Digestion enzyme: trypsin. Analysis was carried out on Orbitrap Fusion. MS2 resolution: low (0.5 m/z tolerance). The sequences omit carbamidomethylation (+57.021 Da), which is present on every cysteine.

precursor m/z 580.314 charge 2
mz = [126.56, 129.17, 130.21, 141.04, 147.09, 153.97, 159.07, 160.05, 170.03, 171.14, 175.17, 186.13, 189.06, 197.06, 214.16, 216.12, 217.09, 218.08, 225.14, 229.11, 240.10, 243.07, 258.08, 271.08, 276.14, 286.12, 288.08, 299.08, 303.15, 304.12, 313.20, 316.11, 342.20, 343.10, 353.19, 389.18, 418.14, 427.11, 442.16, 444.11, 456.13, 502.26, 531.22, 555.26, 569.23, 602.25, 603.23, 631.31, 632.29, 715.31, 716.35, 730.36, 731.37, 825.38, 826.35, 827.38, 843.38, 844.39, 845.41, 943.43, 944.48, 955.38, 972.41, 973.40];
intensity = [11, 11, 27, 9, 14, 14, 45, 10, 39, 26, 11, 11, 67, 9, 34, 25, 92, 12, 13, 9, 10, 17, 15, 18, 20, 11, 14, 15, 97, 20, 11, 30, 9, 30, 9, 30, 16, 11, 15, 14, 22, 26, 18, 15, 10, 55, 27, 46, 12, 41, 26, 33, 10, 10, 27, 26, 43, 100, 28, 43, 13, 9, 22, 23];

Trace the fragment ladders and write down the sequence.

The precursor at m/z 580.314, charge 2+, has a neutral mass of 1158.613 Da.

Take water plus a proton (19.018) as the start and read the y series from the C-terminus:
y1 147.09: +128.07 = K/Q
y2 276.14: +129.05 = E
y3 389.18: +113.04 = L/I
y4 502.26: +113.08 = L/I
y5 631.31: +129.05 = E
y6 730.36: +99.05 = V
y7 844.39: +114.03 = N
y8 943.43: +99.04 = V
Mass difference, last y ion to MH+: 216.19 = a gap that could be D + T, or E + S

b series | from N-terminus | start H+ (1.007):
b2 217.09: +216.08 = a gap that could be D + T, or E + S
b3 316.11: +99.02 = V

Reading, N- to C-terminus: [216.08 Da]VNVELLE(K/Q) (unresolved stretches are given as masses). Each L may be isoleucine.

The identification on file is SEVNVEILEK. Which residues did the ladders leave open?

SE accounts for the 216.08 gap (calc. 216.075).
Whole peptide: calculated 1158.613 Da, measured 1158.613.

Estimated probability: 0.99
What each peak is:
y1+	147.09
y2+	276.14
y3+	389.18
y4+	502.26
y5+	631.31
y6+	730.36
y7+	844.39
y8+	943.43
b2+	217.09
b3+	316.11
y2-H2O+	258.08
a2+	189.06
a3+	288.08
y5+ 13C	632.29
y6+ 13C	731.37
y7+ 13C	845.41
y8+ 13C	944.48